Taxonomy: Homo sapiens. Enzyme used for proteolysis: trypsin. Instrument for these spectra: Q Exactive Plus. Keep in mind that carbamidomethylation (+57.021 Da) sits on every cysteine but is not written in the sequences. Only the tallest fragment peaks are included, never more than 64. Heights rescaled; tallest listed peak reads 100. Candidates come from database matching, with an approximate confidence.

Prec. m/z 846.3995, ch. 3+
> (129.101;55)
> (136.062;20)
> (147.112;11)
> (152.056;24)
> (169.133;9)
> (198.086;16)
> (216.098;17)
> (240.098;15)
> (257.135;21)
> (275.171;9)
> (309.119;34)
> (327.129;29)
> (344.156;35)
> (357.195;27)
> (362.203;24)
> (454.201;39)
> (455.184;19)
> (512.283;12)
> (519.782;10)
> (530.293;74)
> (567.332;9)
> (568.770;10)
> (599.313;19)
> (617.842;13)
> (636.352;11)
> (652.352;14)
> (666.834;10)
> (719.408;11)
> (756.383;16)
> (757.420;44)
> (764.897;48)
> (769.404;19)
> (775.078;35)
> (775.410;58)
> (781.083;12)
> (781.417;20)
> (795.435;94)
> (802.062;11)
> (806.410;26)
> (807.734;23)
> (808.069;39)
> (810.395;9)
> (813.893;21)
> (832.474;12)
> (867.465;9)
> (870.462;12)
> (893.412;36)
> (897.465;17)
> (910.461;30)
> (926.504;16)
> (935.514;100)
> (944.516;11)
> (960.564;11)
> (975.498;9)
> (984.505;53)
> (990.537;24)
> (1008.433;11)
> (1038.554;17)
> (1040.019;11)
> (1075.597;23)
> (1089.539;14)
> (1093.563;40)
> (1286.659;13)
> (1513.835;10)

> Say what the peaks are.
y1 +K 147.112, y2 +Q 275.171, y3 +S 362.203, y5 +PA 530.293, y8 +PVS[Phospho] 893.412, y9 +D 1008.433, y10^2+ +K 568.770, y12^2+ +PV 666.834, b2 +QS 216.098, b3 +Q 344.156, y1-18 129.101, y5-18 512.283, y5-17^2+ 257.135, y6-98 599.313, y8-98 795.435, y9-98 910.461, y12-98^2+ 617.842, y15-98^2+ 806.410, y16-98^2+ 870.462, y18-98^2+ 984.505, b2-18 198.086, b3-17 327.129, b4-18 454.201, b4-17 455.184, b7-18 810.395, b14-18^2+ 813.893, internal PMK 357.195, internal PMKPI 567.332

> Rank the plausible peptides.
#1 QSQQPMKPIS[Phospho]PVKDPVS[Phospho]PASQK | confident

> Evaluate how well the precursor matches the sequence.
Calculated m/z 846.4005 implies an error of -1.2 ppm.

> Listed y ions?
y1, y2, y3, y5, y8, y9, y10 and y12.